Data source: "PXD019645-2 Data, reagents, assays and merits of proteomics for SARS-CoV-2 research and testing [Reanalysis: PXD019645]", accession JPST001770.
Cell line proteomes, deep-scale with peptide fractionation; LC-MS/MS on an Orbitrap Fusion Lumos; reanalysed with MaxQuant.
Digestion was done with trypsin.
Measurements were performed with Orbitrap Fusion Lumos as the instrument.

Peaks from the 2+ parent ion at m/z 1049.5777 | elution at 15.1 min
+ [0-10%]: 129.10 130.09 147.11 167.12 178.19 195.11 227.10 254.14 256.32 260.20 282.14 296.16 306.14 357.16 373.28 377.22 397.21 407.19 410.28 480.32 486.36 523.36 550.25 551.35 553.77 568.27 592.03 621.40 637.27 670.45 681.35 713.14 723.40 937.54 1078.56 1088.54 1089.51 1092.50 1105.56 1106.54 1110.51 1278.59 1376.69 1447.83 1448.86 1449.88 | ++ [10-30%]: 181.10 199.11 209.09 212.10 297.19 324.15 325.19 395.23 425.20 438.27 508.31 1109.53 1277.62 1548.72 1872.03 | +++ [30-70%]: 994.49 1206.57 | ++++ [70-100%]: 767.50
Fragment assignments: 129.10: y1-H2O; 130.09: y1-NH3; 147.11: y1; 199.11: a2; 209.09: b2-H2O; 227.10: b2; 260.20: y2; 282.14: int PPS; 296.16: a3; 306.14: b3-H2O; 324.15: b3; 373.28: y3; 395.23: int LPPS; 425.20: int PPET; 486.36: y4; 508.31: int PPSIL; 550.25: b5; 568.27: int PDINQ; 621.40: int PPSILL; 670.45: y6; 681.35: int PDINQL; 767.50: y7; 1447.83: y13; 1872.03: y17
Plausible peptides: {"EPPPETPDINQLPPSILLK": 0.99}
Modifications: none
Chemical formula: C96H156N22O30
Monoisotopic mass: 2097.1358 Da
Bond coverage: 10 of 18
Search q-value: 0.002